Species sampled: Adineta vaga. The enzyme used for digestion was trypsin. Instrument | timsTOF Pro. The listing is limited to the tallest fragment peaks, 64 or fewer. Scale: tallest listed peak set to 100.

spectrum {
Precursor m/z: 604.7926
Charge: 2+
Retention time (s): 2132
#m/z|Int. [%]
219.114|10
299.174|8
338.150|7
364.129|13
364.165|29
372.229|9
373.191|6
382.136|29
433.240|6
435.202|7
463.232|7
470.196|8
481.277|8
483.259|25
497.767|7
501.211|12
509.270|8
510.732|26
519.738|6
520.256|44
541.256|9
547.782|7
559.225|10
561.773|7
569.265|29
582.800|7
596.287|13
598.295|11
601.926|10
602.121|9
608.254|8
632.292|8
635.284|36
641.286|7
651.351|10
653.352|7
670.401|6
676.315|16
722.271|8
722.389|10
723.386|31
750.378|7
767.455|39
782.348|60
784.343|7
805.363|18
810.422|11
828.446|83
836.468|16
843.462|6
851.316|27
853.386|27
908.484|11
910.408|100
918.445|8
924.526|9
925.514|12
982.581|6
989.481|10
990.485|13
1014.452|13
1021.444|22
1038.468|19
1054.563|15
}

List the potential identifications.
GIQGAFDGVGC(+57.02)K
Match probability: 0.99

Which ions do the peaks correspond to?
y3 = 364.17, y4 = 463.23, y5 = 520.26, y6 = 635.28, y7 = 782.35, y8 = 853.39, y9 = 910.41, y10 = 1038.47, y10^2+ = 519.74, b3 = 299.17, y10-17 = 1021.44, y10-18^2+ = 510.73

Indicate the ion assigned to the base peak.
The peak at m/z 910.408 is the ion y9, which here means the last 9 residues (GAFDGVGCK), charge 1+.

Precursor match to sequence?
Theory gives m/z 604.7901; the error is then +4.2 ppm.

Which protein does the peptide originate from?
Peptidase M20 dimerisation domain-containing protein (EDS130_LOCUS8678, A0A814K4H9, Adineta ricciae), residues 321 to 332; it is shared, with other genes numbering 4.